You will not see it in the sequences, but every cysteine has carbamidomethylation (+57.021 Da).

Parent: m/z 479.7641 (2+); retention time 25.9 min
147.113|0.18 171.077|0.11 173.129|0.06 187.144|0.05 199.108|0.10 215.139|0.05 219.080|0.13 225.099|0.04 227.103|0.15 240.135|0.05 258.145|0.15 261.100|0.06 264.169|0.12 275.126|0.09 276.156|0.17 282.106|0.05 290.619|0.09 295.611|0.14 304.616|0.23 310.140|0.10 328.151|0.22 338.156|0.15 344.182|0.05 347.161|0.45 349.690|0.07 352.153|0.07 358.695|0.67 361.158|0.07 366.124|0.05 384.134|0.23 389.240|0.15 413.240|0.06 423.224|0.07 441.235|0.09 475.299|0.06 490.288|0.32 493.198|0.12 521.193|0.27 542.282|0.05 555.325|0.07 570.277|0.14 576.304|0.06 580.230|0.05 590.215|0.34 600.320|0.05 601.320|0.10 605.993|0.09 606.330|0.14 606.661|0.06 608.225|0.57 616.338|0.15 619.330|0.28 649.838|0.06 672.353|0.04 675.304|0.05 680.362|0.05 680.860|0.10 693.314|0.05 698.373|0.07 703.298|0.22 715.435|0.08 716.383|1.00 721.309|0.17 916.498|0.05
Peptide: DQNLVIEK
ID confidence: 90%
Modified residues: none
Calculated mass: 957.5131 Da
Bonds covered: 4 of 7
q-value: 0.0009
From protein: Little elongation complex subunit 1 (ICE1, Q9Y2F5)
Position in protein: 1413-1420
Neutral mass: 957.514 Da
Order not shown by the fragments: D1-Q2, N3-V5
Annotated peaks: y1 147.113, y2-H2O 258.145, y2 276.156, y3 389.240, y6 715.435
Another precursor seems to contribute: DMHHSLPETLEK [z=3] - b3 384.134, y4 490.288, b4 521.193, b5 608.225, y5 619.330, y6 716.383, b6 721.309, y8 916.498

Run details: Organisms in this study: Homo sapiens and Mus musculus. Protease: trypsin. Instrument and fragmentation method: Orbitrap Fusion Lumos, HCD.